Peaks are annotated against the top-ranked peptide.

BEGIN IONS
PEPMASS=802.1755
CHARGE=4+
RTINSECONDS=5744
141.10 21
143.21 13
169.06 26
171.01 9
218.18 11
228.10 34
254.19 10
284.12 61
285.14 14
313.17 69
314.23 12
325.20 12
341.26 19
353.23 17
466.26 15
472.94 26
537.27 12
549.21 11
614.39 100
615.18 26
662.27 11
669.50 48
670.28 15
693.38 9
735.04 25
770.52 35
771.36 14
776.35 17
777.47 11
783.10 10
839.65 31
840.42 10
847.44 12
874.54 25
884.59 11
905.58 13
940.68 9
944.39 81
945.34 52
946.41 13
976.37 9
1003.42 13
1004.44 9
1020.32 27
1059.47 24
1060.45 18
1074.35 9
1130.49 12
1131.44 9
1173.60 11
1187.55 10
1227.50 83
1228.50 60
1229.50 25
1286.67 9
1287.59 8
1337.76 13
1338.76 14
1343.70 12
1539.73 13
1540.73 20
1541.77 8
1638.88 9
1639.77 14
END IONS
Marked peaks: 614.39 y12^2+, 1227.50 y12, 944.39 y9, 313.17 a4, 1228.50 y12 isotope, 945.34 y9 isotope, 228.10 b3, 839.65 b17^2+, 472.94 y9^2+, 1059.47 y10, 341.26 b4, 1060.45 y10 isotope, 776.35 y7, 1639.77 y16-H2O, 1130.49 y11, 847.44 y8, 537.27 b6, 549.21 y5, 777.47 y7 isotope, 662.27 y6, 218.18 y2, 693.38 b8, 1074.35 b22^2+, 1131.44 y11 isotope, 940.68 b19^2+, 171.01 b2
Likeliest peptide: LGGIPVGVIAVETRSVEMAVPADPANLDSEAK (0.99)
Calculated mass: 3204.6700 Da; Matched intensity: 53%; Protein: acetyl-CoA carboxylase (LOC108715603, A0A1L8HZX3); Order not shown by the fragments: L1-G2, P5-V6, G7-V8, I9-E17, M18-A19, D28-E30, A31-K32

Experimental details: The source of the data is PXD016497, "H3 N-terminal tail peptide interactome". Organism of origin: Xenopus laevis. Sample details: material: egg extract; extract: biotinylated H3.3 N-terminal tail peptide pull-down, streptavidin beads. Proteolysis: trypsin. Spectra were recorded on Orbitrap Fusion using HCD fragmentation. Fragment masses are of low resolution, good to about 0.5 m/z.